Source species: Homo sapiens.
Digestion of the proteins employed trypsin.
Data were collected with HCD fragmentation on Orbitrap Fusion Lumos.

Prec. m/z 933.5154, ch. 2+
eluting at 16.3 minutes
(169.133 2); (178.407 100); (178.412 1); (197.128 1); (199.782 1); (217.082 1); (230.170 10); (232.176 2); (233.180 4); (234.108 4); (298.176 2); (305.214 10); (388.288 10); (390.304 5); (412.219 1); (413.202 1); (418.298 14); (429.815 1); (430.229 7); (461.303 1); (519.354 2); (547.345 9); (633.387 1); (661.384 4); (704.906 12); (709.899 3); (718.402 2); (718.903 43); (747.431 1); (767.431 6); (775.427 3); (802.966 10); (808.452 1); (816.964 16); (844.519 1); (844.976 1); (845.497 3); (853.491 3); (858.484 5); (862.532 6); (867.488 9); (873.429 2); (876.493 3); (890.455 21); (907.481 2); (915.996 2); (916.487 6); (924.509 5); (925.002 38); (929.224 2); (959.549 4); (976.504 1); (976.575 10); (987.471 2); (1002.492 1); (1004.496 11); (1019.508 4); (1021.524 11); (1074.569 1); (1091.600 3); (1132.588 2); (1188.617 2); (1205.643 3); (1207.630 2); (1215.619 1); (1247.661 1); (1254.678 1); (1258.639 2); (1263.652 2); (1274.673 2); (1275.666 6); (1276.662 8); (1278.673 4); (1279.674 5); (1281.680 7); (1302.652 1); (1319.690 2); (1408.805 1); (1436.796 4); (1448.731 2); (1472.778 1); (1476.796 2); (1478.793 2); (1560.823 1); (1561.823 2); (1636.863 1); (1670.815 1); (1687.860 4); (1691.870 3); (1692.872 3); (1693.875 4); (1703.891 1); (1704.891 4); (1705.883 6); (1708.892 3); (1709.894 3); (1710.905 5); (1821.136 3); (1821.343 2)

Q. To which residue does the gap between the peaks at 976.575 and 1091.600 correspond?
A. Gap 115.025: aspartate (D), residue mass 115.027.

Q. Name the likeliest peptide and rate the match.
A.
- [TMTpro]-LENNDNK[TMTpro]PVTN (prob. 99%)

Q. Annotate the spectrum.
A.
| m/z | ion |
|---|---|
| 234.11 | y2 +TN |
| 430.23 | y4 +PV |
| 862.53 | y5 +K[TMTpro] |
| 976.58 | y6 +N |
| 1091.60 | y7 +D |
| 1205.64 | y8 +N |
| 1319.69 | y9 +N |
| 1448.73 | y10 +E |
| 418.30 | b1 +[TMTpro]-L |
| 547.35 | b2 +E |
| 661.38 | b3 +N |
| 775.43 | b4 +N |
| 890.46 | b5 +D |
| 1004.50 | b6 +N |
| 1436.80 | b7 +K[TMTpro] |
| 718.90 | b7²⁺ |
| 767.43 | b8²⁺ +P |
| 816.96 | b9²⁺ +V |
| 867.49 | b10²⁺ +T |
| 217.08 | y2-NH3 |
| 412.22 | y4-H2O |
| 413.20 | y4-NH3 |
| 844.52 | y5-H2O |
| 845.50 | y5-NH3 |
| 959.55 | y6-NH3 |
| 1074.57 | y7-NH3 |
| 1188.62 | y8-NH3 |
| 1302.65 | y9-NH3 |
| 873.43 | b5-NH3 |
| 987.47 | b6-NH3 |
| 709.90 | b7-H2O²⁺ |
| 808.45 | b9-NH3²⁺ |
| 858.48 | b10-H2O²⁺ |
| 390.30 | a1 |
| 633.39 | a3 |
| 747.43 | a4 |
| 976.50 | a6 |
| 1408.81 | a7 |
| 924.51 | prec-H2O²⁺ |
| 925.00 | prec-NH3²⁺ |
| 169.13 | internal PV-CO |
| 197.13 | internal PV |
| 298.18 | internal PVT |
| 305.21 | cleaved tag |

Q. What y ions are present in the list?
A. y2, y4, y5, y6, y7, y8, y9 and y10.

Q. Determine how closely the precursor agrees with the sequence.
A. Calculated m/z 933.5143 implies an error of +1.2 ppm.